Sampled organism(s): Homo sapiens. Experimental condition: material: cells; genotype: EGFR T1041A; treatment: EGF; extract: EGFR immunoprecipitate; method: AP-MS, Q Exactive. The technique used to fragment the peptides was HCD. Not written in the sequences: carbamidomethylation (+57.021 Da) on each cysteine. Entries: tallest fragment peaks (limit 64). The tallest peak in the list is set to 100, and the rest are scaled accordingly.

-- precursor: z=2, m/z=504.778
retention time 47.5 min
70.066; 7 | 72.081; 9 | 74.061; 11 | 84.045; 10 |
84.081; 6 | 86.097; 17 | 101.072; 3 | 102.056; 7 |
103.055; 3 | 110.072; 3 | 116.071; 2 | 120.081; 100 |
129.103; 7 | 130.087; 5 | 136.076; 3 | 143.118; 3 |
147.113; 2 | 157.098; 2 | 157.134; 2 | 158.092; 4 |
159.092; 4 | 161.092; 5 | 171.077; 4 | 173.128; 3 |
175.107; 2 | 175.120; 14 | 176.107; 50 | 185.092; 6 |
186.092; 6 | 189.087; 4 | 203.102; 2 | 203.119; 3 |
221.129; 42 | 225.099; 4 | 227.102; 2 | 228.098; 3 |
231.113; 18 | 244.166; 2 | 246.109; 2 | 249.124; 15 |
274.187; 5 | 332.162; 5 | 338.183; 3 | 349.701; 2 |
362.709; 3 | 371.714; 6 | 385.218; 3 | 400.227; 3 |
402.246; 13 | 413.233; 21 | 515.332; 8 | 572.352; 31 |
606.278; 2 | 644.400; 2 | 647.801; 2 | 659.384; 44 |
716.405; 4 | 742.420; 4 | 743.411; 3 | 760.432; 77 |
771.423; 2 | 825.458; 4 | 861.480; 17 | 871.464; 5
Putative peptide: FTTSGIQVR
Est. probability: 99%
Matched intensity: 73% | Protein match: AP-1 complex subunit mu-1 (AP1M1, Q9BXS5) | Location: 385-393 | Taxon: Homo sapiens | Precursor neutral mass: 1007.541 Da
Fragment matches: 72.081 (Imm-V), 74.061 (Imm-T), 84.045 (Imm-Q-NH3), 86.097 (Imm-L/I), 101.072 (Imm-Q), 120.081 (Imm-F), 158.092 (y1-NH3+), 161.092 (internal TS-CO), 171.077 (internal TS-H2O), 175.107 (internal TT-CO), 175.120 (y1+), 185.092 (internal TT-H2O), 189.087 (internal TS), 203.102 (internal TT), 221.129 (a2+), 228.098 (internal TSG-H2O), 231.113 (b2-H2O+), 246.109 (internal TSG), 249.124 (b2+), 274.187 (y2+), 332.162 (b3-H2O+), 371.714 (y7-H2O++), 385.218 (y3-NH3+), 402.246 (y3+), 515.332 (y4+), 572.352 (y5+), 659.384 (y6+), 742.420 (y7-H2O+), 743.411 (y7-NH3+), 760.432 (y7+), 861.480 (y8+)